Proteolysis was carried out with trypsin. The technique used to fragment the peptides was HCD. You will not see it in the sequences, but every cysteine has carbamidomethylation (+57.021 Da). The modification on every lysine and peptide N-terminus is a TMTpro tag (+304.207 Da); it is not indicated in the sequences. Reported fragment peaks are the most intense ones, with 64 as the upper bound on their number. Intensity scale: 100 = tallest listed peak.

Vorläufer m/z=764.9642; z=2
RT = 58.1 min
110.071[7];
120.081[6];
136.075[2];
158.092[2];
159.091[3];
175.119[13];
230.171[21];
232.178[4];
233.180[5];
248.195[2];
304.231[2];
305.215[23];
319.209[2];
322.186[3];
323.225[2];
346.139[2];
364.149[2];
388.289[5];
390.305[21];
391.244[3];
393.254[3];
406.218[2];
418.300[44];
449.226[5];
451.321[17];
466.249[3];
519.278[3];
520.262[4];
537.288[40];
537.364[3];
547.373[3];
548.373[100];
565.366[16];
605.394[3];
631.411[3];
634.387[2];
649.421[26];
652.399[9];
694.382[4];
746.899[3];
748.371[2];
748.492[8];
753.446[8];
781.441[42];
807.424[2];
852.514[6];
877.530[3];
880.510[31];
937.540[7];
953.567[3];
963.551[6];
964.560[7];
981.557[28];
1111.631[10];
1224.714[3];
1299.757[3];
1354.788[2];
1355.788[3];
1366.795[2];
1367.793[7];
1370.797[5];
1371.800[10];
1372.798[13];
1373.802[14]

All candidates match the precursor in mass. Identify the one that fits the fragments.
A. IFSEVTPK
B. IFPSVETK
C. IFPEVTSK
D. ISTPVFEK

Final answer: A, IFSEVTPK.

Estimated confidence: very strong
Assigned peaks: 120.08 [immonium F], 305.22 [tag ion], 346.14 [int. FSE-18], 364.15 [int. FSE], 390.31 [a1], 418.30 [b1], 451.32 [y1], 548.37 [y2], 565.37 [b2], 631.41 [y3-18], 634.39 [b3-18], 649.42 [y3], 652.40 [b3], 748.49 [y4], 753.45 [a4], 781.44 [b4], 852.51 [a5], 877.53 [y5], 880.51 [b5], 953.57 [a6], 963.55 [b6-18], 964.56 [y6], 981.56 [b6], 1111.63 [y7]